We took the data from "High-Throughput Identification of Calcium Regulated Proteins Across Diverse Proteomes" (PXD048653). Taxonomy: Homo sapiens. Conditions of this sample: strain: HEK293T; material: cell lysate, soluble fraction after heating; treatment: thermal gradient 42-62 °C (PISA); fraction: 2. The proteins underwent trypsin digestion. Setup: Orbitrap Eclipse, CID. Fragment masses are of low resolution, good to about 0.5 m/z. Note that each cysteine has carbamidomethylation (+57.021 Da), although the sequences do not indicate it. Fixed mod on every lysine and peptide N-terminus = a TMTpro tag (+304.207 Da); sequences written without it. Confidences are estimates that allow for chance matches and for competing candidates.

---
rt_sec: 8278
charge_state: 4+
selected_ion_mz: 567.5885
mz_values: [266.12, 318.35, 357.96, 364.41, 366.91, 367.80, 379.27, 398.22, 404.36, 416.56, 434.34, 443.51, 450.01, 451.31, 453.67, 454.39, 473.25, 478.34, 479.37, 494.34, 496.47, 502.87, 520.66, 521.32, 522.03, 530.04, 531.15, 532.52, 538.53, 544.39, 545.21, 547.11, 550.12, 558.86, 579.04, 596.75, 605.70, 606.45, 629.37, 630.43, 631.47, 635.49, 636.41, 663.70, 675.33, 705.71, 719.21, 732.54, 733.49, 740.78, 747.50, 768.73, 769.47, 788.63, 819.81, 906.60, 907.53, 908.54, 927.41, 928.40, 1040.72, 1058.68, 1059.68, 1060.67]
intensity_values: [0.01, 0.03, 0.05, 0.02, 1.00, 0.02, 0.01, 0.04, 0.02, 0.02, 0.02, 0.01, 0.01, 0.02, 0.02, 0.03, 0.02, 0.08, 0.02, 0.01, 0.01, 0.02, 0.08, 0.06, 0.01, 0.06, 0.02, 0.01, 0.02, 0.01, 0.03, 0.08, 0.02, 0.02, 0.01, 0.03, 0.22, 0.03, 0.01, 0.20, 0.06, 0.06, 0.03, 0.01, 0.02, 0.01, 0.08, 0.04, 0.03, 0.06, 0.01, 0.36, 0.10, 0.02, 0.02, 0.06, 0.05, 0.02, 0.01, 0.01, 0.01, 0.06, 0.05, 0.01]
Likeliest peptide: EPVPMSLPPALVPPSK, 0.99
Mods: only the fixed ones
Molecular formula: C93[13C]14H177N19[15N]4O27S
Monoisotopic mass: 2266.3256 Da
Matched intensity: 61%
Cleavages seen: 6 of 15
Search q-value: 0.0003
Precursor neutral mass: 2266.325 Da
Residues the ladder does not order: E1-V3, P4-L7, P8-L11, P14-S15
Annotated peaks: [(366.91, "y4++"), (768.73, "b12++"), (605.70, "y9++"), (630.43, "b3"), (719.21, "b11++"), (631.47, "b3 isotope"), (1058.68, "b7"), (635.49, "y3"), (1059.68, "b7 isotope"), (732.54, "y4"), (318.35, "y3++"), (636.41, "y3 isotope"), (451.31, "y1")]